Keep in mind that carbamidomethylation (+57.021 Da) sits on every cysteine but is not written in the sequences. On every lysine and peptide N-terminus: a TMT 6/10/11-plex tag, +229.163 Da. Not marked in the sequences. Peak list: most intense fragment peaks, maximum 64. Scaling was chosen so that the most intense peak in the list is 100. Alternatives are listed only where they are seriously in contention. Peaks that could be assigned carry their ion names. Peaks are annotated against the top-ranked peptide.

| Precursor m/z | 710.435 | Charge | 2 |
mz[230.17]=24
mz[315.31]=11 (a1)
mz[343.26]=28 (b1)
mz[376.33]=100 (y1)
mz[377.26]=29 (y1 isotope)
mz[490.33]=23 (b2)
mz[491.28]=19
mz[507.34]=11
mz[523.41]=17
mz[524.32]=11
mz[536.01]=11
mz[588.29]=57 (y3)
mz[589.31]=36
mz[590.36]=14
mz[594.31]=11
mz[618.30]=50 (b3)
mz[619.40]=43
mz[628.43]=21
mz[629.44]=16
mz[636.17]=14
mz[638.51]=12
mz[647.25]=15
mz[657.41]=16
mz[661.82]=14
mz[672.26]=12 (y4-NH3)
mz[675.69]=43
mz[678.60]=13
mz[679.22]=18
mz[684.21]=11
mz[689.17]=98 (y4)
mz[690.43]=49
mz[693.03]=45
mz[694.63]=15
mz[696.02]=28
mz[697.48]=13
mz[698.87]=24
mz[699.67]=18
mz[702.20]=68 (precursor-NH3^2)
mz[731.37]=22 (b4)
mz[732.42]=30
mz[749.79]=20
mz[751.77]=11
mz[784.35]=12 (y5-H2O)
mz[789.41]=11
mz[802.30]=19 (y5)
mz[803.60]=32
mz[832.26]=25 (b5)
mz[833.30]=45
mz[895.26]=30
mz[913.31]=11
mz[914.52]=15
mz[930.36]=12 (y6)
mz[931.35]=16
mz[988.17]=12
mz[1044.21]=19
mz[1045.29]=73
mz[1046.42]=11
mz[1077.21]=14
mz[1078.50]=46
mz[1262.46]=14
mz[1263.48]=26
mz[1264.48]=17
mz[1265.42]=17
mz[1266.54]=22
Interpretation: LFQITPDK (99%)
Modified residues: only the fixed ones
Precursor neutral mass: 1418.855 Da
Order taken from the database: P6-D7

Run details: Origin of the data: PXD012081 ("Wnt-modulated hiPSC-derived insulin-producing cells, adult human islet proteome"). Sample from Homo sapiens. Protease: trypsin. Recorded with CID fragmentation (instrument: Orbitrap Fusion). Expect fragment mass errors of up to 0.5 m/z.